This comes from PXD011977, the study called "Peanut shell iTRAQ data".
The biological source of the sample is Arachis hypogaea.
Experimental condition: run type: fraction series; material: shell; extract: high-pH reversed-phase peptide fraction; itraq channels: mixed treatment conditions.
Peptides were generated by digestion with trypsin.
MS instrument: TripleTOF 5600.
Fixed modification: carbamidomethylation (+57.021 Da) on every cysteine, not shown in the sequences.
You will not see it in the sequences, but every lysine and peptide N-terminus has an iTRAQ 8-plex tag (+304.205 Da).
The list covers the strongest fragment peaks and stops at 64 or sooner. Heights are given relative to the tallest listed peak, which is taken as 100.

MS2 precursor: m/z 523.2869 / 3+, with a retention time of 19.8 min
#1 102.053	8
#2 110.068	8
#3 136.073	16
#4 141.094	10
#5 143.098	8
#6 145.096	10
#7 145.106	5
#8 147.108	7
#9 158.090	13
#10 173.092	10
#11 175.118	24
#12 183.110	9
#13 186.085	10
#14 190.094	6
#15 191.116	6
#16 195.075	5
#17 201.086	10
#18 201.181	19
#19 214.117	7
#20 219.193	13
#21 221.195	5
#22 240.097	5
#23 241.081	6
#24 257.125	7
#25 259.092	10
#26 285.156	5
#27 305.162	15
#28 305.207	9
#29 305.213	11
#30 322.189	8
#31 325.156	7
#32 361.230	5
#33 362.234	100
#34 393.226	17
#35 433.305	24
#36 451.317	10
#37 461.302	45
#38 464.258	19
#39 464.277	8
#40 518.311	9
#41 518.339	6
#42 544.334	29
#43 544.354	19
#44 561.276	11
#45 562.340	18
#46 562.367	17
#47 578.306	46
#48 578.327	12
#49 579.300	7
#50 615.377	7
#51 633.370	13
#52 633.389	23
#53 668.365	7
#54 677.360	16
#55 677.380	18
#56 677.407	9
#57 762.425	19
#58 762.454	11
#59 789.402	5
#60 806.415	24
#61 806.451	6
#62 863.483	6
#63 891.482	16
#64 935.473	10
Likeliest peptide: GVTAEEVNAAFR (high)
Formula: C61[13C]7H110N19[15N]O22; Calculated mass: 1566.8309 Da; Precursor mass error: +5.1 ppm; Explained intensity: 65%; Backbone bonds with an ion: 11 of 11; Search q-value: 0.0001; Precursor neutral mass: 1566.839 Da; Order not fixed by the main ion series: none
Marked peaks: 145.096 -> int. TA-CO | 158.090 -> y1-NH3 | 173.092 -> int. TA | 175.118 -> y1 | 201.086 -> int. AE | 214.117 -> int. VN | 241.081 -> int. EE-H2O | 257.125 -> int. NAA | 259.092 -> int. EE | 285.156 -> int. VNA | 305.162 -> y2-NH3 | 305.213 -> whole tag | 322.189 -> y2 | 362.234 -> b1 | 393.226 -> y3 | 433.305 -> a2 | 461.302 -> b2 | 464.258 -> y4 | 544.334 -> b3-H2O | 561.276 -> y5-NH3 | 562.340 -> b3 | 578.306 -> y5 | 615.377 -> b4-H2O | 633.389 -> b4 | 677.380 -> y6 | 762.425 -> b5 | 789.402 -> y7-NH3 | 806.415 -> y7 | 863.483 -> a6 | 891.482 -> b6 | 935.473 -> y8